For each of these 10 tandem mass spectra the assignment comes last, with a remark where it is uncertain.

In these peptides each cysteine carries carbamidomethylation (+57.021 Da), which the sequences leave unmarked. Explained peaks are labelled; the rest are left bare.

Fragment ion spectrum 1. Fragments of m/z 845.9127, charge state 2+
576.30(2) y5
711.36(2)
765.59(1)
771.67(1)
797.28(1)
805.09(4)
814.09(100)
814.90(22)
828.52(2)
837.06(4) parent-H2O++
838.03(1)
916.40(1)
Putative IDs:
* (+26.02)-ALSRQEM(+15.99)QEVQSSR [very low, 35%]

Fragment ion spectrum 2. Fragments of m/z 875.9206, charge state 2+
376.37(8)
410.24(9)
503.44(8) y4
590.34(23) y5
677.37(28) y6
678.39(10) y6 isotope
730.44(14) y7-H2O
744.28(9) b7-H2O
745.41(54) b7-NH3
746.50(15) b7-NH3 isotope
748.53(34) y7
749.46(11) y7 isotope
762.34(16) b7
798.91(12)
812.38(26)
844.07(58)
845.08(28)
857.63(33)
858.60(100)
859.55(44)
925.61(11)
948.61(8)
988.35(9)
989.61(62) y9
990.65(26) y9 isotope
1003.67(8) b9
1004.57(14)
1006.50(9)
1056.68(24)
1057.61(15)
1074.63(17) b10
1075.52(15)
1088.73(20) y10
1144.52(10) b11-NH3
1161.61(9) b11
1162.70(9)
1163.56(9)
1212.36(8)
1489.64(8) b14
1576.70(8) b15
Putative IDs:
* DW(+31.99)SNGAVLQASSQLSR [medium, 80%]

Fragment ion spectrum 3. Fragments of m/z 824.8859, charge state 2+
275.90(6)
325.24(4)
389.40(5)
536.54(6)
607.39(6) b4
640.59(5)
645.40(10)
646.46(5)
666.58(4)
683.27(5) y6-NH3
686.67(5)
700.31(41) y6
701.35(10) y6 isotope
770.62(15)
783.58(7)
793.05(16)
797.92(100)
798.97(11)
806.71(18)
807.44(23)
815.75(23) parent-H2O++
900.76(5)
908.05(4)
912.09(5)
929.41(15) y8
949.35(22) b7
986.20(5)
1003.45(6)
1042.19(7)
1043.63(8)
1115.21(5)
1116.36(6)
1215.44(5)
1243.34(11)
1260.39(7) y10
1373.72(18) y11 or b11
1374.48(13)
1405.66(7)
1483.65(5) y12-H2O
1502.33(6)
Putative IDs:
* M(+15.99)QLW(+31.99)LNDPNNVEK [fairly high, 90%]
Order taken from the database: M1-L3, N6-D7, P8-K13

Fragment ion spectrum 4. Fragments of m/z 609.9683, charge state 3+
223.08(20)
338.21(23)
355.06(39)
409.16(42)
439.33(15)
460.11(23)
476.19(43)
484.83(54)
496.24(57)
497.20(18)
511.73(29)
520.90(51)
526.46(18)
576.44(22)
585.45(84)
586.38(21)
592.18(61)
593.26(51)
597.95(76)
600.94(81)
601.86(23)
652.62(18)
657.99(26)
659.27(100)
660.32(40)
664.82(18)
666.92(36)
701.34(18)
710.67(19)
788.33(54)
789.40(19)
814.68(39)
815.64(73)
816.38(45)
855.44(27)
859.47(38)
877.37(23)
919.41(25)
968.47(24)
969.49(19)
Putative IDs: unknown

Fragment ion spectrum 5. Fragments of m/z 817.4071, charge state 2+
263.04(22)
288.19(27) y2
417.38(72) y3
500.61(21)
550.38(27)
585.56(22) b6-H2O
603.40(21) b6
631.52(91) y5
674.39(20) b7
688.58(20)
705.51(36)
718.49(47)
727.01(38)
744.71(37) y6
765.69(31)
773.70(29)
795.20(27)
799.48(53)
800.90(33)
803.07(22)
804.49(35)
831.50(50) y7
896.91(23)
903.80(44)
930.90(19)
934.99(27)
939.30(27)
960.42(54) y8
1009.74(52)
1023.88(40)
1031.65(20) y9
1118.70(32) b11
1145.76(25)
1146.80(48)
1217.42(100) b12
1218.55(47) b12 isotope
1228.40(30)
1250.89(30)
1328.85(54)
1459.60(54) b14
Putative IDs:
* (+26.02)-AEASAFAESIDVELR [fairly high, 85%]
Order taken from the database: A1-F6

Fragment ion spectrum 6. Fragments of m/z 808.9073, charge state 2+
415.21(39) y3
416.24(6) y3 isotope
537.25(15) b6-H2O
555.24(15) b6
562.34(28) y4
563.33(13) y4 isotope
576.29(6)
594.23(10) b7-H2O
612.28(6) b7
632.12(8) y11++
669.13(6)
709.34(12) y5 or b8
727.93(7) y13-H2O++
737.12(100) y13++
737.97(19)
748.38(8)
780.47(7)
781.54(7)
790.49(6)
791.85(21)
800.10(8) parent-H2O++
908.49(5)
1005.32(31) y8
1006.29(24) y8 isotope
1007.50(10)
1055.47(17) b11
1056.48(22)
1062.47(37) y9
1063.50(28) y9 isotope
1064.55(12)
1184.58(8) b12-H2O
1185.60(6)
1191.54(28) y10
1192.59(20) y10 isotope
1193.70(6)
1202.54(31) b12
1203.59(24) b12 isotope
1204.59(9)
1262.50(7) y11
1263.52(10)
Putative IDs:
* GSPLAEGPQAFFPE(+14.02)R [fairly high, 85%]
Order taken from the database: G1-S2, P3-L4, P8-F11, P13-R15

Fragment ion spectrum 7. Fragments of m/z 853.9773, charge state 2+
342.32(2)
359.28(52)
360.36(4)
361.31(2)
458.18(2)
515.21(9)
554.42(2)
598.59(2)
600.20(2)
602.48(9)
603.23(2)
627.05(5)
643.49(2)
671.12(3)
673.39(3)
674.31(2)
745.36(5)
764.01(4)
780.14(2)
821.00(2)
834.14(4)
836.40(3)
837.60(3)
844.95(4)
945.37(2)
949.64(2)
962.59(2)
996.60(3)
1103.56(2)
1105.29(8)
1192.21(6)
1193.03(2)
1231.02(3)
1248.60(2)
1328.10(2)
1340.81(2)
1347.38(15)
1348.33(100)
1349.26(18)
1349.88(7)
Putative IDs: not identified

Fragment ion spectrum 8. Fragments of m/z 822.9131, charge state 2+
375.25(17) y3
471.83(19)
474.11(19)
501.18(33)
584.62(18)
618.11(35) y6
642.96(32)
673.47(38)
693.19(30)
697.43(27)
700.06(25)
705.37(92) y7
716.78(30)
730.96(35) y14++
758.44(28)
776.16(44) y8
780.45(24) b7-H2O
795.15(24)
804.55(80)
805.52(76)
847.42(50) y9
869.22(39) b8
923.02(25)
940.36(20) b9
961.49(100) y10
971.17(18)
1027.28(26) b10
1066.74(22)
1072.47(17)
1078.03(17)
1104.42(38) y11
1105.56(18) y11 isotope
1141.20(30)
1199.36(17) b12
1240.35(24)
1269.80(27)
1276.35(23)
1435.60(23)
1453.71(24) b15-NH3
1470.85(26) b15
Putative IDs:
* ALQDLE(+14.02)NAASGDATVR [fairly high, 90%]
Order taken from the database: A1-L2, Q3-L5, G11-D12, T14-V15

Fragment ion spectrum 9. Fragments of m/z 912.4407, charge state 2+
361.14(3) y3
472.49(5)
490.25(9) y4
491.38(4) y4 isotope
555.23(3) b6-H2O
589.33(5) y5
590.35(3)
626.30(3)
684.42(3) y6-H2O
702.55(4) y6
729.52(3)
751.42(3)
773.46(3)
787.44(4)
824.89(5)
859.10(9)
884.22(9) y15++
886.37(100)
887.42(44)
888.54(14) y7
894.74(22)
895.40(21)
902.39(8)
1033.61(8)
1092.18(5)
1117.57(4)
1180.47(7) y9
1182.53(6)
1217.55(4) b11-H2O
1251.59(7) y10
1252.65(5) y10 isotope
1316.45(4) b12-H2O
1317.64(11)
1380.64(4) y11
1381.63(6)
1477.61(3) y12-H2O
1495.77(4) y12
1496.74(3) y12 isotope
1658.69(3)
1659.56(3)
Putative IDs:
* GTGLDEAM(+31.99)EWLVETLK [fairly high, 85%]
Order taken from the database: T2-L4, M8-E9, T14-K16

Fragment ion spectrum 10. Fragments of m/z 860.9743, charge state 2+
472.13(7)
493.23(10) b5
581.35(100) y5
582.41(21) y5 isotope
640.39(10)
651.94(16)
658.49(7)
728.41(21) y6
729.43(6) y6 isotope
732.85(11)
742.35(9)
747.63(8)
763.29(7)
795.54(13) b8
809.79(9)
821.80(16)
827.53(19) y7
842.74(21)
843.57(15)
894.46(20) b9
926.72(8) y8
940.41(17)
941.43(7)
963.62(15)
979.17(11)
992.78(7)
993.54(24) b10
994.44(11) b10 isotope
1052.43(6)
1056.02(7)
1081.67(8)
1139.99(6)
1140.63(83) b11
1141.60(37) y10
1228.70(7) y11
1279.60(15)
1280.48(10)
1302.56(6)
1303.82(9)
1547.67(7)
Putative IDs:
* (+26.02)-LGPQASSQVVM(+15.99)PPLVR [low, 40%]

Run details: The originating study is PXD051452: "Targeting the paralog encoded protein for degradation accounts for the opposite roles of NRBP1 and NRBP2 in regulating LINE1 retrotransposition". Sampled organism(s): Homo sapiens. The proteins had been digested by trypsin. Fragment masses are of low resolution, good to about 0.5 m/z.